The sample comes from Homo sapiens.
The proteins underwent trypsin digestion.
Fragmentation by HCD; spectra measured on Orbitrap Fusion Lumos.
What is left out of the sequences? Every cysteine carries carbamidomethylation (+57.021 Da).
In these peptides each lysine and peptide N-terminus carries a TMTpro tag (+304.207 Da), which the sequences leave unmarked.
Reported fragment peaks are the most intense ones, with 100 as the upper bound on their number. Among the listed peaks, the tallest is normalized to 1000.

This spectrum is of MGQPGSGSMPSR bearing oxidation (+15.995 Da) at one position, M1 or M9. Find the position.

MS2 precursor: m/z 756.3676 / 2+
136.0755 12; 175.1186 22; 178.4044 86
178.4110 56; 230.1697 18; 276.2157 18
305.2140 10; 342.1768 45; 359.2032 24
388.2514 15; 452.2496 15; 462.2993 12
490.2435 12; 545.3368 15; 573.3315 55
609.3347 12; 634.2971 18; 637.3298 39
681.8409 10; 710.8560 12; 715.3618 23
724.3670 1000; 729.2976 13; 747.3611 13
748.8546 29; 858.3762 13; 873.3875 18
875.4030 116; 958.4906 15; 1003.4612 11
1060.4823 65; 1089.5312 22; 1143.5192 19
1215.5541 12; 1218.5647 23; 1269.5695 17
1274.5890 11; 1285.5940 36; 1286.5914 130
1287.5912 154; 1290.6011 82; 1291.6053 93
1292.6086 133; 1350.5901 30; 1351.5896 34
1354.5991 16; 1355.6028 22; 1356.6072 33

The modification is placed on M1, which gives M[+15.9949]GQPGSGSMPSR. M1, not M9, is consistent with b3 at 637.3298, y9 at 875.4030 and y11 at 1060.4823.

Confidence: confident, 99%
Fragment annotation: y1 = 175.1186, y3 = 359.2032, y4 = 490.2435, y6 = 634.2971, y9 = 875.4030, y10 = 1003.4612, y11 = 1060.4823, b1 = 452.2496, b3 = 637.3298, y3-17 = 342.1768, y9-17 = 858.3762, b3-64 = 573.3315, b8-64 = 958.4906, b9-64 = 1089.5312, a3 = 609.3347, p-64(2+) = 724.3670, p-18(2+) = 747.3611, intact tag = 305.2140